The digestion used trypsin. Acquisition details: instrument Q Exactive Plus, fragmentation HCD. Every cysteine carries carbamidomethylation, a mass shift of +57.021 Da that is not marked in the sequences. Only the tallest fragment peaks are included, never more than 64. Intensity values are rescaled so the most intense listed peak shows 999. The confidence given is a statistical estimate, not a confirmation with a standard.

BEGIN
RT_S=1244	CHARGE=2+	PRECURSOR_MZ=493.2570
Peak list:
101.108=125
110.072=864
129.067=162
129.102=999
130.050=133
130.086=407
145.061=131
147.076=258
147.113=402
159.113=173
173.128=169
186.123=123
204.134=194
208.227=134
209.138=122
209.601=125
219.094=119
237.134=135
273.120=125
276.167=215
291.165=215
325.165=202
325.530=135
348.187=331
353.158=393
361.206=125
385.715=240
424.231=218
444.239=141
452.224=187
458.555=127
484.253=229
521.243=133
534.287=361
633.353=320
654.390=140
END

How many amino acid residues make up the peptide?
It has 11 residues.

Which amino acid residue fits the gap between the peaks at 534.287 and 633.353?
The step is 99.066; valine (V) has residue mass 99.068 and matches it.

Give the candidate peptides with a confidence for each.
GGTHVSVGSGK
Probability: 99%
Next best: nothing close

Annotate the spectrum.
129.10 -> y1-H2O; 110.07 -> H immonium; 130.09 -> y1-NH3; 147.11 -> y1; 353.16 -> b4; 534.29 -> y6; 348.19 -> y4; 633.35 -> y7; 385.72 -> y8 2+; 484.25 -> prec-H2O 2+; 424.23 -> a5; 291.17 -> y3; 204.13 -> y2; 452.22 -> b5; 237.13 -> internal HV; 521.24 -> b6-H2O; 145.06 -> internal GS; 101.11 -> K immonium; 186.12 -> y2-H2O; 209.14 -> internal HV-CO

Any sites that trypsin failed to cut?
No, none.

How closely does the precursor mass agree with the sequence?
Calculated m/z: 493.2567; error: +0.6 ppm.

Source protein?
BURP domain protein RD22 (RD22, Q08298), residues 98 to 108 (not unique: other genes encoding it, 4).

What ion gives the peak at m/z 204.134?
Peak m/z 204.134 -> y2: the last 2 residues (GK), charge 1+.